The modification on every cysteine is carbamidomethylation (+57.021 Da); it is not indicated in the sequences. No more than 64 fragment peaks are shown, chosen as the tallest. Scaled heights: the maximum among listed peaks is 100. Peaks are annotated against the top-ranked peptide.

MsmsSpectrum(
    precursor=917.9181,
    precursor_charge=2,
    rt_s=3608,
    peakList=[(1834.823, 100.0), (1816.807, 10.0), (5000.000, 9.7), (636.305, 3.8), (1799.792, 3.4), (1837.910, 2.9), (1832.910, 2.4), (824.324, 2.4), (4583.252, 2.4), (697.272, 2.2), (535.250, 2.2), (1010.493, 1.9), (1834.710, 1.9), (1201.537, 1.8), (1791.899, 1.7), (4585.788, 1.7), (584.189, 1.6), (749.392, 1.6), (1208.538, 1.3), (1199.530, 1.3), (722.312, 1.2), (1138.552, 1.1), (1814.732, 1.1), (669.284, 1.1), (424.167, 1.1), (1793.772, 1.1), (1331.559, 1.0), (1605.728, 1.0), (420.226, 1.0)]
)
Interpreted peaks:
precursor: 1834.82
y5: 636.31
b6: 697.27
y4: 535.25
y8: 1010.49
b5: 584.19
y6: 749.39
b10: 1199.53
y9: 1138.55
y3: 420.23
Putative peptide: GHNDCIQNFITDCLK [probable, 90%]
PTMs: only the fixed ones | Molecular formula: C76H119N23O26S2 | Calculated monoisotopic mass: 1833.8138 Da | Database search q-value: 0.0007 | Measured neutral mass: 1833.822 Da | Order taken from the database: G1-C5, N8-F9, C13-K15

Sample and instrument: organism=Adineta vaga. Protease used: trypsin. MS/MS acquired on timsTOF Pro.